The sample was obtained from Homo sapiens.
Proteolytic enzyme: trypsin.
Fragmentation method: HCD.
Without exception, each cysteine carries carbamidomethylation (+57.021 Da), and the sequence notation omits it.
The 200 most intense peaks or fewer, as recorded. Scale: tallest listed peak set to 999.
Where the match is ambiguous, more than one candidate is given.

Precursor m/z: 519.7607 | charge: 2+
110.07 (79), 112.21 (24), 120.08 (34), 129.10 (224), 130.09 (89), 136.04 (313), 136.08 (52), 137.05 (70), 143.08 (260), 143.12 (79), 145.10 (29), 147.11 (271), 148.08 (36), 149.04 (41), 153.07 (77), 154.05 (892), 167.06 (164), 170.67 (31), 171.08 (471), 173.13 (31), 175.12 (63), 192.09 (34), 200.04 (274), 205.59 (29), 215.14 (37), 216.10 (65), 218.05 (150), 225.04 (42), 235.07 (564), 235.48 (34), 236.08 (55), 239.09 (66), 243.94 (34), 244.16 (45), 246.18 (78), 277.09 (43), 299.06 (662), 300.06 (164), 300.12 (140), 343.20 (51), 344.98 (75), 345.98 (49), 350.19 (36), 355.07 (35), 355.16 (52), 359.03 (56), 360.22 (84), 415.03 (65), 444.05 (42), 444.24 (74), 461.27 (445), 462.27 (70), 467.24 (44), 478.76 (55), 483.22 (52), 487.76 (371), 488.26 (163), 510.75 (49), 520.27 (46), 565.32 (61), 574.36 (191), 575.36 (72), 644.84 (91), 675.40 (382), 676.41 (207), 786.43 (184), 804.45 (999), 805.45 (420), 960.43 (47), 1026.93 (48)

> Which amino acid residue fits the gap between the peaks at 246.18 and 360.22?
The observed gap, 114.04, agrees with the residue mass of asparagine (N), 114.04.

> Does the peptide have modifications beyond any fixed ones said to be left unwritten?
Yes, the peptide is modified: oxidation on M2.

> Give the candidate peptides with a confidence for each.
SM[Oxidation]ETITNVK (99%)

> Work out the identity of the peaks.
129.10 y1-H2O
130.09 y1-NH3
147.11 y1
171.08 b2-CH4SO
235.07 b2
236.08 b2 13C
246.18 y2
300.12 b3-CH4SO
343.20 y3-NH3
360.22 y3
444.24 y4-NH3
461.27 y4
462.27 y4 13C
467.24 y8-H2O^2
487.76 precursor-CH4SO^2
488.26 precursor-CH4SO^2 13C
574.36 y5
575.36 y5 13C
675.40 y6
676.41 y6 13C
786.43 y7-H2O
804.45 y7
805.45 y7 13C